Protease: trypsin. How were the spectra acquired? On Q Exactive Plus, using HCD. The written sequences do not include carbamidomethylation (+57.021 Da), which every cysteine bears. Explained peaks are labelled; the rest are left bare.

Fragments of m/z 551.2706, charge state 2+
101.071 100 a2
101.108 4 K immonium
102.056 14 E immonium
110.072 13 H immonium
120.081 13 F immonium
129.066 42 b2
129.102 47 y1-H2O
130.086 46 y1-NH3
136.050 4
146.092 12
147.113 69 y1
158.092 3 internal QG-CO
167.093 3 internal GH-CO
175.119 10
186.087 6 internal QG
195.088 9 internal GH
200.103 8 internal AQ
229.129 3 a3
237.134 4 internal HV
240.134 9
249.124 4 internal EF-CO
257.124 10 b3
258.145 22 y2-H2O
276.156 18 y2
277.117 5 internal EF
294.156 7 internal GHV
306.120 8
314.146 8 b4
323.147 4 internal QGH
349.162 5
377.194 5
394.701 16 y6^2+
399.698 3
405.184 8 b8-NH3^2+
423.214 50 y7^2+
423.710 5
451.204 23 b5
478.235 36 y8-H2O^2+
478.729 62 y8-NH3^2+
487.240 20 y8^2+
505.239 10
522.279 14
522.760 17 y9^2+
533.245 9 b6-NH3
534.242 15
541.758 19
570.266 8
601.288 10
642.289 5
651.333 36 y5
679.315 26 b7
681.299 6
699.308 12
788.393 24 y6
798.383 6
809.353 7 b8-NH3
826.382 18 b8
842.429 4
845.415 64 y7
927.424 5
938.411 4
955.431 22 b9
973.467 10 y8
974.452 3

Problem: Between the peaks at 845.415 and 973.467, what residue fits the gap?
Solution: The gap is 128.052, which matches glutamine (Q), residue mass 128.059.

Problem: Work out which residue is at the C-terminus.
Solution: It is lysine (K).

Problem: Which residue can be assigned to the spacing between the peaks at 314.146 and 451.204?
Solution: The separation is 137.058, consistent with histidine (H) at residue mass 137.059.

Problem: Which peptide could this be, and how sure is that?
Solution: GAQGHVEFEK, probability 99%

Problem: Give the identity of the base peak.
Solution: Ion: a2. m/z: 101.071. Corresponds to the first 2 residues (GA), charge 1+, minus CO.